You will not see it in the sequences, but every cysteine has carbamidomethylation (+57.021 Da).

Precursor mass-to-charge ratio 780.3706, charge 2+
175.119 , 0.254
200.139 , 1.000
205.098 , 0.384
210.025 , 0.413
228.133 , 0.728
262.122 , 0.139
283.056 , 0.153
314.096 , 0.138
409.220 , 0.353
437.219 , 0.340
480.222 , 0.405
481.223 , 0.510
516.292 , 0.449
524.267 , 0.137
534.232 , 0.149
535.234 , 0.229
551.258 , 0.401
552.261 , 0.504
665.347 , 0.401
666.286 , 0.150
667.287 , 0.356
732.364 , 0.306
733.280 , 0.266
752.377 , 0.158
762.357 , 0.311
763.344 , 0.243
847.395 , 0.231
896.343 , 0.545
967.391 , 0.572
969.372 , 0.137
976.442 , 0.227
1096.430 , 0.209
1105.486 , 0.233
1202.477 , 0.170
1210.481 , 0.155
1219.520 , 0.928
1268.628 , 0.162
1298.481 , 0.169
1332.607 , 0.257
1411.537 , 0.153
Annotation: 175.119 (y1), 516.292 (y4), 732.364 (y6), 847.395 (y7), 976.442 (y8), 1105.486 (y9), 1219.520 (y10), 1332.607 (y11), 228.133 (b2), 1202.477 (y10-NH3), 200.139 (a2)
Candidate: NLINEEDSEPFPR
Confidence in the match: 99%
Modifications: none | Monoisotopic mass: 1558.7264 Da | Precursor mass error: +0.2 ppm | Bonds covered: 8 of 12 | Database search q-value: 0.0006 | Neutral mass: 1558.727 Da | Stretches of unproven order: N1-L2, S8-E9, P10-P12

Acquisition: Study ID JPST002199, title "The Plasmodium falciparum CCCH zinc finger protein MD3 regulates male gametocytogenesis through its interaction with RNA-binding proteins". Recorded for this sample: organism: Plasmodium falciparum. Proteins were cut into peptides with trypsin. Note that fragmentation was by HCD.